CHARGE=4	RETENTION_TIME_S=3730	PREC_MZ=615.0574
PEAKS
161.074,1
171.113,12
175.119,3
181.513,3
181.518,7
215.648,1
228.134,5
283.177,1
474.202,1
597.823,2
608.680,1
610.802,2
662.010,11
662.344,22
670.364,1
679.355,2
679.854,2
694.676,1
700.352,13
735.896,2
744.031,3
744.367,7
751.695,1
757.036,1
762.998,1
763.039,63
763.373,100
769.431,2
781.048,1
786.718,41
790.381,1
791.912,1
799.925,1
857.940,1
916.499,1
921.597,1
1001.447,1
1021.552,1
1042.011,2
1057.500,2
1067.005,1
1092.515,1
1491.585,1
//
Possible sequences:
1. VAGMDGGRDQLYNFFVQEVRR	very high, 99%
Elemental formula: C107H165N33O32S | Precursor mass error: -0.6 ppm | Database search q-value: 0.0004 | Measured neutral mass: 2456.200 Da
Fragment ions:
  171.113 b2
  175.119 y1
  215.648 y3^2+
  228.134 b3
  474.202 b5
  597.823 y9^2+
  610.802 p-NH3^4+
  662.010 y16^3+
  662.344 y16^3+ isotope
  670.364 y5-NH3
  679.355 y10^2+
  679.854 y10^2+ isotope
  700.352 y17^3+
  735.896 y11^2+
  744.031 y18^3+
  744.367 y18^3+ isotope
  763.039 y19^3+
  763.373 y19^3+ isotope
  769.431 y6-NH3
  786.718 y20^3+
  799.925 y12^2+
  916.499 y7-NH3

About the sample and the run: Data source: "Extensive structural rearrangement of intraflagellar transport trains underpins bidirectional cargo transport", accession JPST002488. The sample under study is from Chlamydomonas reinhardtii. Proteins were proteolysed with trypsin. The mass spectrometer was Orbitrap Eclipse.